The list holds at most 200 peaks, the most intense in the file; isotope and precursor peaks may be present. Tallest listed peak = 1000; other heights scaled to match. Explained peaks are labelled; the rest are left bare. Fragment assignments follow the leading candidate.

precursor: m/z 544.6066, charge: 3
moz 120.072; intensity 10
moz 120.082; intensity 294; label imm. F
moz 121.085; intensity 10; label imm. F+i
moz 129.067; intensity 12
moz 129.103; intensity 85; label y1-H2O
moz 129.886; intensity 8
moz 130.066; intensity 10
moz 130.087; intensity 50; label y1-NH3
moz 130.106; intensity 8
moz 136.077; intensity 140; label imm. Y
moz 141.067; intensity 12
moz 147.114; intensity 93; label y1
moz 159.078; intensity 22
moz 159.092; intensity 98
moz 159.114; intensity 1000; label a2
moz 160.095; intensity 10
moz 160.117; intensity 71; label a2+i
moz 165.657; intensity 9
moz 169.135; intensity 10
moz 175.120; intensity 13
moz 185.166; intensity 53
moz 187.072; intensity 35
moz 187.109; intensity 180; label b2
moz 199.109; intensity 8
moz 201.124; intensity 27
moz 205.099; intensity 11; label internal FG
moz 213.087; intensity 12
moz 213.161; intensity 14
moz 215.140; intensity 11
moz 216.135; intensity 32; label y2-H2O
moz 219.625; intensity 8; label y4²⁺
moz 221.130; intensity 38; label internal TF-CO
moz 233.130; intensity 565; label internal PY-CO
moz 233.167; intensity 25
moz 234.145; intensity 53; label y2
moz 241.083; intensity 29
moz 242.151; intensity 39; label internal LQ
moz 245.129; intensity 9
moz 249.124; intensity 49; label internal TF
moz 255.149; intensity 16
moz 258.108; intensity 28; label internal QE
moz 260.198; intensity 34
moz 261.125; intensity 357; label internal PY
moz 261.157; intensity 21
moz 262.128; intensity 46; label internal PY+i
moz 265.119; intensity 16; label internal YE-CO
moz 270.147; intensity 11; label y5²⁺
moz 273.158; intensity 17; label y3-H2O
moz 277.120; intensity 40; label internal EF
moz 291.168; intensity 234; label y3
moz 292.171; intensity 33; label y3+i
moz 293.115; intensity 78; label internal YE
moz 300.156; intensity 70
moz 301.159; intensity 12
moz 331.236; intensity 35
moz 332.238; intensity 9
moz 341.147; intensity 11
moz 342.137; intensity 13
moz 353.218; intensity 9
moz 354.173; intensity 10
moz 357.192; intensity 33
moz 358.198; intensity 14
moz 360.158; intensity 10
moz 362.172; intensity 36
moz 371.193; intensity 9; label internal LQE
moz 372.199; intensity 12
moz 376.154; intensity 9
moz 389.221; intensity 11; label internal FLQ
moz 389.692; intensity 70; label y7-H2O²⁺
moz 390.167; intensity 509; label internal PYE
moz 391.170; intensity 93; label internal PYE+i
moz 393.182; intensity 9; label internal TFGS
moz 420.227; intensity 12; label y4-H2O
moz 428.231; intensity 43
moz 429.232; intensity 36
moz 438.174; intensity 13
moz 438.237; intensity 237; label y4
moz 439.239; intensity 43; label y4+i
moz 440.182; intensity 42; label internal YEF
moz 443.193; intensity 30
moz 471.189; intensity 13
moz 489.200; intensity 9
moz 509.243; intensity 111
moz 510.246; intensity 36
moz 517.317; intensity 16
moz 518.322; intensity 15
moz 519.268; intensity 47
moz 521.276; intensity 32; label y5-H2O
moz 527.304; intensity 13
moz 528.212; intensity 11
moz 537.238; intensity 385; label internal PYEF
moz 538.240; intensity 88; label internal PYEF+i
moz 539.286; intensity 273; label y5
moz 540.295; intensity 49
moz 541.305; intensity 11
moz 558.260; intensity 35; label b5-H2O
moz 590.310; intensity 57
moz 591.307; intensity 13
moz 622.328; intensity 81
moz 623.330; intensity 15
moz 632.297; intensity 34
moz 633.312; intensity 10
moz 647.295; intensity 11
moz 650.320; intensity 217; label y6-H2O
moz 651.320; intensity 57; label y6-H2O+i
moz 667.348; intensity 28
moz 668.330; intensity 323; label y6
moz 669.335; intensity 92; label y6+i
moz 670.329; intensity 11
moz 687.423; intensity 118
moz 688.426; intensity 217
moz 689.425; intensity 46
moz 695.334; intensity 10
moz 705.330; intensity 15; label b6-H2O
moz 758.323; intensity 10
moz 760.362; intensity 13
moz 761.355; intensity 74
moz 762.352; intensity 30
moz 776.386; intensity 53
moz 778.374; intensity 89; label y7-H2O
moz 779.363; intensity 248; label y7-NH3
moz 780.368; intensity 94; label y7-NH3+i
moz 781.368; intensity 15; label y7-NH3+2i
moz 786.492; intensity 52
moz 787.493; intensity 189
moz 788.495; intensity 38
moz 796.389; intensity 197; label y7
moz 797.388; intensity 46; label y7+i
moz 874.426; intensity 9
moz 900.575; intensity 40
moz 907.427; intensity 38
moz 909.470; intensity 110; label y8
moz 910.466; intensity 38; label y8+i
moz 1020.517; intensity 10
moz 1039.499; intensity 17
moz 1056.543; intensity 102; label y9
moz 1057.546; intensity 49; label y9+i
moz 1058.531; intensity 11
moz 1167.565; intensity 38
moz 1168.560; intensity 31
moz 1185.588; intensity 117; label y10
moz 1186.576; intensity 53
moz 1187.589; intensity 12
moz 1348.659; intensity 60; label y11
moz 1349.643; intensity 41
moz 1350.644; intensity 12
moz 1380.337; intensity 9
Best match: SVPYEFLQETFGSK
Confidence in the match: confident
PTMs: none | Chemical formula: C76H110N16O24 | Calculated monoisotopic mass: 1630.7879 Da | Matched intensity: 73% | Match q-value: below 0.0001 | Order not fixed by the main ion series: S1-V2

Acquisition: The biological material was derived from Arabidopsis thaliana. Proteins were digested with trypsin. What were the spectra measured on? Q Exactive.